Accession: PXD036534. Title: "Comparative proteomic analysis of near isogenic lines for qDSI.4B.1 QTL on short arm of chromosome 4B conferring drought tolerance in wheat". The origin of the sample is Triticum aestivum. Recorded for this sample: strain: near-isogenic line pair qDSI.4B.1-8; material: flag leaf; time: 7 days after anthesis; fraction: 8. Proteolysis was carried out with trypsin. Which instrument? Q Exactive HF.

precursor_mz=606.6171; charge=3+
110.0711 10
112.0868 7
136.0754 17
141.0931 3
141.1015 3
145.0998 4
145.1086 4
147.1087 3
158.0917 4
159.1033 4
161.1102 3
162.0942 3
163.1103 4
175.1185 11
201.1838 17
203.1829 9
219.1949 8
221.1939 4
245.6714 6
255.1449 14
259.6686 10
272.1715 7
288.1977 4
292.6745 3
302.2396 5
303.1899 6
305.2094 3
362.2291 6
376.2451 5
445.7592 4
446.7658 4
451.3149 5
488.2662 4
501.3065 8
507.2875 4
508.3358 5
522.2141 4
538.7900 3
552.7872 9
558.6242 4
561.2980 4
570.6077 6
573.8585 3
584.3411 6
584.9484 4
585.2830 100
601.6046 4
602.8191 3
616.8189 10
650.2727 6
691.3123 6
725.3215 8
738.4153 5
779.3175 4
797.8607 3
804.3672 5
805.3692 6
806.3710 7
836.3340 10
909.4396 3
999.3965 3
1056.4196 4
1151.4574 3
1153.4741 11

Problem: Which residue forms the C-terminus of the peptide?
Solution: Arginine, symbol R.

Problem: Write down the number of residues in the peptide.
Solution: Number of residues: 13.

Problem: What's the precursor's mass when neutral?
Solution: Subtract 1.00728 from the m/z and multiply the result by 3: 1816.829 Da.

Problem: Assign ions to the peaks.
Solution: 175.1185 is y1; 272.1715 is y2; 522.2141 is y4; 650.2727 is y5; 779.3175 is y6; 836.3340 is y7; 999.3965 is y8; 1056.4196 is y9; 1153.4741 is y10; 362.2291 is b1; 259.6686 is b2^2+; 158.0917 is y1-NH3; 255.1449 is y2-NH3; 501.3065 is b2-NH3; 585.2830 is parent-CH4SO^3+; 112.0868 is R-NH3 immonium; 136.0754 is Y immonium; 305.2094 is intact tag

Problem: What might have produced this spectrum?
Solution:
- (+304.21)-GRM(+15.99)PGYGEQC(+45.99)TPR - 98%

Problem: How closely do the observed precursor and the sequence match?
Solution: Calculated m/z 606.6181 implies an error of -1.7 ppm.

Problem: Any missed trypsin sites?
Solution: 1: after R2.

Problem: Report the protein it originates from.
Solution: Cytochrome c-553 (CFC21_016344, A0A9R1DYF9), residues 133 to 145; number of other genes with the same peptide: 2.